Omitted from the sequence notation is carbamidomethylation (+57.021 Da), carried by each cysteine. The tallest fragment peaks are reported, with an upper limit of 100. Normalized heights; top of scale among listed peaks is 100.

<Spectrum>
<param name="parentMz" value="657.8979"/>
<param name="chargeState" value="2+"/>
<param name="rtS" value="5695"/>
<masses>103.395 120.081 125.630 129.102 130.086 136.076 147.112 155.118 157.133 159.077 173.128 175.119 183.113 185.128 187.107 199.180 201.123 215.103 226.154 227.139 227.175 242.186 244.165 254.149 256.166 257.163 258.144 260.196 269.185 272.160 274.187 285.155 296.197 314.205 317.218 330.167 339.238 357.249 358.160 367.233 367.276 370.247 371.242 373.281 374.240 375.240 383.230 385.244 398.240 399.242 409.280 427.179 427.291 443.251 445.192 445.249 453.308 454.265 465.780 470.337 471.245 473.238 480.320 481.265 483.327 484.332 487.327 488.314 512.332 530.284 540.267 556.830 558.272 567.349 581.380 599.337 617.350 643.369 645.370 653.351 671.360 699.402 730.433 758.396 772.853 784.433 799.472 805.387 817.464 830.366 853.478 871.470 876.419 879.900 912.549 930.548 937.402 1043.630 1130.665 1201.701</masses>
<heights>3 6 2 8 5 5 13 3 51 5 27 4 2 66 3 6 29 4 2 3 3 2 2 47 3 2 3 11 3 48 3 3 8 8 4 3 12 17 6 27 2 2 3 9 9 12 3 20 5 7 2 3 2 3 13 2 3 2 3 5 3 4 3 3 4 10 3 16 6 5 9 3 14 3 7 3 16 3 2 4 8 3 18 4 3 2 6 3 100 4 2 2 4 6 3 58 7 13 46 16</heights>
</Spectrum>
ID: IASLISLEDILK [99%]
Error: +0.5 ppm
Peaks accounted for: 129.102 y1-H2O, 130.086 y1-NH3, 147.112 y1, 157.133 a2, 159.077 int. AS, 173.128 int. SL-CO, 183.113 int. SL-H2O, 185.128 b2, 199.180 int. LI-CO, 201.123 int. SL, 227.175 int. LI, 242.186 y2-H2O, 244.165 a3, 254.149 b3-H2O, 260.196 y2, 272.160 b3, 296.197 int. SLI-H2O, 314.205 int. SLI, 330.167 int. SLE, 357.249 a4, 358.160 int. LED, 367.233 b4-H2O, 373.281 y3, 385.244 b4, 427.291 int. LISL, 443.251 int. ISLE, 445.192 int. SLED, 465.780 y8++, 471.245 int. LEDI, 480.320 b5-H2O, 556.830 y10-H2O++, 567.349 b6-H2O, 599.337 y5-H2O, 617.350 y5, 730.433 y6, 817.464 y7, 930.548 y8, 1043.630 y9, 1130.665 y10, 1201.701 y11

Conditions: The sample material stems from Marchantia polymorpha. Sample conditions: run type: fraction series; material: thallus with rhizoids; pooled conditions: Tak-1, Tak-2, Mpfer-1, Mpmri-1; extract: strong cation exchange fractionation; fraction: SCX fraction 7. Enzyme: trypsin. MS instrument: Q Exactive Plus | fragmentation: HCD.